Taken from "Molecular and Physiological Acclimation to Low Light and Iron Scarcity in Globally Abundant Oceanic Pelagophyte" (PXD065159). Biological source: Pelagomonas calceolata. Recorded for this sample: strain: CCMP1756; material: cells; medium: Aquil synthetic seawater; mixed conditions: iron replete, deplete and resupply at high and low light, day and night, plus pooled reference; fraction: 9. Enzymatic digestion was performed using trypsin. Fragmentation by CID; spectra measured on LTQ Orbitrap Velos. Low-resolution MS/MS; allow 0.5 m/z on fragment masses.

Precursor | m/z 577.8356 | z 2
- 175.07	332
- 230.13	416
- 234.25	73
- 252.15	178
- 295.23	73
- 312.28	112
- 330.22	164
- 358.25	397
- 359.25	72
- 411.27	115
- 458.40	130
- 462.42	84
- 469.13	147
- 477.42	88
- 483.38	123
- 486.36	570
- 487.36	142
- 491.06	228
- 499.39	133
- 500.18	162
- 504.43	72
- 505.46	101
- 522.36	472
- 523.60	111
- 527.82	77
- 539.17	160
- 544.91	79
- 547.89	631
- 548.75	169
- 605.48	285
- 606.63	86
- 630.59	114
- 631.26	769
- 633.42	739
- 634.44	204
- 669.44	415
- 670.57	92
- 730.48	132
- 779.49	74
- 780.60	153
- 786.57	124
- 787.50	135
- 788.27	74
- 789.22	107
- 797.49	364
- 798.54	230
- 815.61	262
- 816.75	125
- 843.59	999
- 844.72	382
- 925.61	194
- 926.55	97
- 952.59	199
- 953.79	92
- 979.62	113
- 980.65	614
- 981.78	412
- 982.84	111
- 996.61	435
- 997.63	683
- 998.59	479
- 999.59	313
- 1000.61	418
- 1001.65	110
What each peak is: 175.07 y1 +R, 312.28 y2 +H, 522.36 y4 +PI, 669.44 y5 +F, 797.49 y6 +Q, 358.25 b1 +[TMT6plex]-Q, 486.36 b2 +Q, 633.42 b3 +F, 730.48 b4 +P, 843.59 b5 +I, 980.65 b6 +H, 295.23 y2-NH3, 504.43 y4-H2O, 779.49 y6-H2O, 330.22 a1, 458.40 a2, 605.48 a3, 952.59 a6, 359.25 b1 13C, 487.36 b2 13C, 634.44 b3 13C, 670.57 y5 13C, 798.54 y6 13C, 844.72 b5 13C, 981.78 b6 13C
Best candidate: [TMT6plex]-QQFPIHR
P(correct): 99%
Not ruled out: none
Molecular formula: C50[13C]4H84N15[15N]O12
Calculated mass: 1153.6559 Da
Explained intensity: 49%
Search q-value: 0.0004
Protein: ATP synthase subunit beta (PECAL_5P13680, A0A8J2STP4)
Measured neutral mass: 1153.657 Da
Order not fixed by the main ion series: none